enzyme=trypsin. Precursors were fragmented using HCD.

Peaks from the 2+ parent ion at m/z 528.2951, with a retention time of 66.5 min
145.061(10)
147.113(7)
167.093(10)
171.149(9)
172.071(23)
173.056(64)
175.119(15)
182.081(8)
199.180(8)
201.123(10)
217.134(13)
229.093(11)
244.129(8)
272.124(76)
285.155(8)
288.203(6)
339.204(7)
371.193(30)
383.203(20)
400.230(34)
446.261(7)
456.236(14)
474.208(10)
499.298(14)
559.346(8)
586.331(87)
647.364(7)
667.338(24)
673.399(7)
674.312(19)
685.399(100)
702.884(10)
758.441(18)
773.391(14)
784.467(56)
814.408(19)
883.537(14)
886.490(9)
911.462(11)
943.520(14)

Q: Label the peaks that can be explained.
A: {"y1 +R": 175.119, "y3 +PQ": 400.230, "y4 +V": 499.298, "y5 +S": 586.331, "y6 +V": 685.399, "y7 +V": 784.467, "y8 +V": 883.537, "b1 +(+43.01)-E": 173.056, "b2 +V": 272.124, "b3 +V": 371.193, "y3-NH3": 383.203, "y5-NH3++": 285.155, "a1": 145.061, "a2": 244.129}

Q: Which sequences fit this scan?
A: (+43.01)-EVVVSVPQR (0.99)

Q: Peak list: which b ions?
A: b1, b2 and b3.